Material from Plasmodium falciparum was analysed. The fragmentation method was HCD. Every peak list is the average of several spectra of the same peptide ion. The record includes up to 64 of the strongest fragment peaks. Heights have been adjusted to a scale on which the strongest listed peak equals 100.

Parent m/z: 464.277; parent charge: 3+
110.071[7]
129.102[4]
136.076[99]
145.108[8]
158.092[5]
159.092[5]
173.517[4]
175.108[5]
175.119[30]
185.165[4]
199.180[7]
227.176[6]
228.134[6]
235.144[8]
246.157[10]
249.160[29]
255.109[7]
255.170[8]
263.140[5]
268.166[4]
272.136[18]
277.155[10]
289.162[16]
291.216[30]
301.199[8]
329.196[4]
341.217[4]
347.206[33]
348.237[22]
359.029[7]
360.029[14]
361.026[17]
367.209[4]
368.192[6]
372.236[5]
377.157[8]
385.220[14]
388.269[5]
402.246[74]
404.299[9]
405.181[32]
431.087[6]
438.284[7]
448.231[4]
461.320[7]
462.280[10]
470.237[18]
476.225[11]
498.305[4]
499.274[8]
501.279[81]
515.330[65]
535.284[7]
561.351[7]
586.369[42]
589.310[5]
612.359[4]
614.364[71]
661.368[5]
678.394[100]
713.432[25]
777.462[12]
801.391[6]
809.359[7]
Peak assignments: immonium Y at 136.076; cleaved tag at 145.108; y1-17 at 158.092; y1 at 175.119; internal IL-28 at 199.180; internal IL at 227.176; internal LN at 228.134; internal VY-28 at 235.144; b1 at 246.157; internal YI-28 at 249.160; internal VY at 263.140; internal PGL at 268.166; y2-17 at 272.136; internal YI at 277.155; y2 at 289.162; b2-18 at 329.196; internal ILN at 341.217; b2 at 347.206; y3-17 at 385.220; y3 at 402.246; y4-17 at 498.305; b4 at 501.279; y4 at 515.330; a5 at 586.369; b5 at 614.364; y5-17 at 661.368; y5 at 678.394; b6 at 713.432; y6 at 777.462
Best hit: [iTRAQ4plex]-TTPGLVYILNR - 0.99
Mods: an iTRAQ 4-plex tag on the N-terminus | Molecular formula: C61[13C]3H107N16[15N]O17 | Calculated monoisotopic mass: 1389.8102 Da | Cleavages seen: 9 of 10 | Order not shown by the fragments: P3-G4